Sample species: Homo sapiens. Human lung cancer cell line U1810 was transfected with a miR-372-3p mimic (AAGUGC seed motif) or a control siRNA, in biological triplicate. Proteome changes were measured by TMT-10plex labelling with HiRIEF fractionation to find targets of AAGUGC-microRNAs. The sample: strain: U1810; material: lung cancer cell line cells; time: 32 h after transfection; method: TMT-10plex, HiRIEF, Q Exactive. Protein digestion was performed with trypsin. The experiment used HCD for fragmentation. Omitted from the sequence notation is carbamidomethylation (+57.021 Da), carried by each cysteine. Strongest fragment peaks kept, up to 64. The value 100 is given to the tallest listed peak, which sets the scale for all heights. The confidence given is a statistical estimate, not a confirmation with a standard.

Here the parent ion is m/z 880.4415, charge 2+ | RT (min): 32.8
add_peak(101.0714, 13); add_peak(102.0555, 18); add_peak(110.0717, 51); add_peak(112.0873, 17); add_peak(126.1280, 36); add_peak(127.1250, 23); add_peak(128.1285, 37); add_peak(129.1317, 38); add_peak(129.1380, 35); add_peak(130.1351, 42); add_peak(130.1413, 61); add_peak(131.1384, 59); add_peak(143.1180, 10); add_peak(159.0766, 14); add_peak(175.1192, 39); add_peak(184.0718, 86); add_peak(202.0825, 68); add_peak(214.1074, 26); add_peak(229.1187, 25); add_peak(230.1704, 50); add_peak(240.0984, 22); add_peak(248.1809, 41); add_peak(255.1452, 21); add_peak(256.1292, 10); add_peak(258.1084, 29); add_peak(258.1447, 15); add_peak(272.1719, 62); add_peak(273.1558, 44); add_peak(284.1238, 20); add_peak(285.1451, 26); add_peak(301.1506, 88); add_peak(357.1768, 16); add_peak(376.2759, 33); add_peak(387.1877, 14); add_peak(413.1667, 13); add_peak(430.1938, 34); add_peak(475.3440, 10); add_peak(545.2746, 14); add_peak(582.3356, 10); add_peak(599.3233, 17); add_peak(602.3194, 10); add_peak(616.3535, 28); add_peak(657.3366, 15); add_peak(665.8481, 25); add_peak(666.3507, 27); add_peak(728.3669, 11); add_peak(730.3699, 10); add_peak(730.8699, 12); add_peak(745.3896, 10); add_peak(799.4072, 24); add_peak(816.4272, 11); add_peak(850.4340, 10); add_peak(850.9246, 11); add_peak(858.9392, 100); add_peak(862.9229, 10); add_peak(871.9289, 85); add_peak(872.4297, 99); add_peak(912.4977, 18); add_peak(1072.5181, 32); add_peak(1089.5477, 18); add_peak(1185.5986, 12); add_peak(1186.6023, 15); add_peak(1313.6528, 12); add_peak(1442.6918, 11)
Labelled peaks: imm(Q) 101.0714; imm(E) 102.0555; imm(R-NH3) 112.0873; y1 175.1192; b2-H2O 184.0718; b2 202.0825; internal-VE 229.1187; internal-EQ-H2O 240.0984; y2-NH3 255.1452; internal-EQ 258.1084; y2 272.1719; a3 273.1558; b3 301.1506; internal-VEQ 357.1768; b4 430.1938; y9 2+ 545.2746; y5-NH3 599.3233; y5 616.3535; y11-NH3 2+ 657.3366; y11 2+ 665.8481; y11 2+ iso1 666.3507; y6-NH3 728.3669; y12 2+ 730.3699; y12 2+ iso1 730.8699; y6 745.3896; y7-NH3 799.4072; y7 816.4272; precursor-NH3 2+ 871.9289; precursor-NH3 2+ iso1 872.4297; y8-NH3 912.4977; y9-NH3 1072.5181; y9 1089.5477; y10-NH3 1185.5986; y10-NH3 iso1 1186.6023; y11-NH3 1313.6528
Top candidate: (+43.01)-SAVEQLCLAESTRPR [very strong]
Monoisotopic mass: 1758.8683 Da; Matched intensity: 57%; Bond coverage: 9 of 14; Protein: Pleckstrin homology domain-containing family A member 5 (PLEKHA5, Q9HAU0); Location: 885-899; Order not shown by the fragments: S1-A2, Q5-L6, C7-L8, S11-R13